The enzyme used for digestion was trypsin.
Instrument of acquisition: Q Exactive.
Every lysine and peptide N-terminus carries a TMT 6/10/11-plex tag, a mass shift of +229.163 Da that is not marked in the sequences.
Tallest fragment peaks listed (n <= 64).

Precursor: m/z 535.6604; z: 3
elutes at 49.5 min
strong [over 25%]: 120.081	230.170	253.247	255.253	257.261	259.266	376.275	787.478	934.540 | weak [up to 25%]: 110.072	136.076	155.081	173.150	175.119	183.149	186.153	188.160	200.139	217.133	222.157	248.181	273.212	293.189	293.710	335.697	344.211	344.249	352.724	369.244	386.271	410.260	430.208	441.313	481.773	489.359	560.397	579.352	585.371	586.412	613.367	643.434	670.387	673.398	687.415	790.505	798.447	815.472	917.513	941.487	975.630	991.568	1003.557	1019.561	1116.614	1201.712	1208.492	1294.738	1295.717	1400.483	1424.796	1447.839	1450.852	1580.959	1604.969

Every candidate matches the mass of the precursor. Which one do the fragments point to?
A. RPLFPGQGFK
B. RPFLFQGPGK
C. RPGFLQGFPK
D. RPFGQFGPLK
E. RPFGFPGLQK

Result: D, RPFGQFGPLK. b and y ions matched to peaks: 2 for A, 2 for B, 4 for C, 13 for D and 4 for E.

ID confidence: 0.99
What each peak is:
| m/z | ion |
|---|---|
| 376.275 | y1 |
| 489.359 | y2 |
| 586.412 | y3 |
| 293.710 | y3++ |
| 643.434 | y4 |
| 790.505 | y5 |
| 386.271 | b1 |
| 687.415 | b4 |
| 344.211 | b4++ |
| 815.472 | b5 |
| 481.773 | b6++ |
| 1019.561 | b7 |
| 1116.614 | b8 |
| 613.367 | b3-NH3 |
| 670.387 | b4-NH3 |
| 335.697 | b4-NH3++ |
| 798.447 | b5-NH3 |
| 787.478 | a5 |
| 991.568 | a7 |
| 1604.969 | parent |
| 430.208 | int. PFGQ |
| 120.081 | immonium F |
| 230.170 | intact tag |